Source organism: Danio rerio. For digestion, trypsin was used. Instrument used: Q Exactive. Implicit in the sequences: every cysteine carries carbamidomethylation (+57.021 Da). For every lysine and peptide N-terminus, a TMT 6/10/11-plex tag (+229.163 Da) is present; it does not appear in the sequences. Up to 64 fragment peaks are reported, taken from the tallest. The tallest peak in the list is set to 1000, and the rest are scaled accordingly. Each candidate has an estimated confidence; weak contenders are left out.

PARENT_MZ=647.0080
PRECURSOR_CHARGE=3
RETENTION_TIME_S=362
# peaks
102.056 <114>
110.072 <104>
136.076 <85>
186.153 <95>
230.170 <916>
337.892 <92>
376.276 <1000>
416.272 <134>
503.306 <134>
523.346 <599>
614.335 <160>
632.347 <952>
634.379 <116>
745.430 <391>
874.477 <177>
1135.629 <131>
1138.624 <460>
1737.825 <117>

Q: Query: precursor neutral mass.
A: Using (m/z − 1.00728) × 3, the mass is 1938.002 Da.

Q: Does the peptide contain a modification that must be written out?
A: Modifications to report: none.

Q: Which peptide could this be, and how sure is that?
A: SVSEIEENGNQFK
ID confidence: 99%

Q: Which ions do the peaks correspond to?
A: y1 at 376.276 | b4 at 632.347 | cleaved tag at 230.170 | y2 at 523.346 | b5 at 745.430 | b6 at 874.477 | b4-H2O at 614.335 | b2 at 416.272 | b3 at 503.306 | y3-NH3 at 634.379 | Imm-E at 102.056

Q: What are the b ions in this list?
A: b2, b3, b4, b5 and b6.